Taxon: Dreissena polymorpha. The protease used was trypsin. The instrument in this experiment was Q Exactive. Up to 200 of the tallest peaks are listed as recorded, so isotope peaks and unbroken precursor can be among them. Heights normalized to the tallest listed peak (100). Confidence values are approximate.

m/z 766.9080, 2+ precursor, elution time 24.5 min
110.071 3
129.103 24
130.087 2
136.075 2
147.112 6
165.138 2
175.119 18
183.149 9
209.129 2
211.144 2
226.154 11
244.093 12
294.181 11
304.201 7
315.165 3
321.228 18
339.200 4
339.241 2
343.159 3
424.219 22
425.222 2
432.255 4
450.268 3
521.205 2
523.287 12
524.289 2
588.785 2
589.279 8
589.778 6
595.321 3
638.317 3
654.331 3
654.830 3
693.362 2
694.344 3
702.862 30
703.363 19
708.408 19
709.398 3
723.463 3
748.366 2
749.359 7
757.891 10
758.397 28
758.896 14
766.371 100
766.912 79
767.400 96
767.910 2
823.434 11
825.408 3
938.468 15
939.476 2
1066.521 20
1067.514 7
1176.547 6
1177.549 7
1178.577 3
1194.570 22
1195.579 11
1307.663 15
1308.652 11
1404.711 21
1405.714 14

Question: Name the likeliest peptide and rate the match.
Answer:
#1 KPLQQDDLYKER	almost certain

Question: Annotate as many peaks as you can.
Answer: 136.075 imm. Y, 175.119 y1, 183.149 internal-PL-CO, 209.129 b2-NH3, 211.144 internal-PL, 226.154 b2, 244.093 internal-QD, 321.228 b3-H2O, 339.241 b3, 432.255 y3, 450.268 b4-NH3, 588.785 y9-H2O²⁺, 589.279 y9-NH3²⁺, 589.778 y9-NH3²⁺ M+1, 595.321 y4, 654.331 y10²⁺, 654.830 y10²⁺ M+1, 693.362 b6-NH3, 694.344 y11-NH3²⁺, 702.862 y11²⁺, 703.363 y11²⁺ M+1, 708.408 y5, 757.891 precursor-H2O²⁺, 758.397 precursor-NH3²⁺, 758.896 precursor-NH3²⁺ M+1, 766.912 precursor²⁺, 823.434 y6, 825.408 b7, 938.468 y7, 939.476 y7 M+1, 1066.521 y8, 1176.547 y9-H2O, 1177.549 y9-NH3, 1194.570 y9, 1195.579 y9 M+1, 1307.663 y10, 1404.711 y11, 1405.714 y11 M+1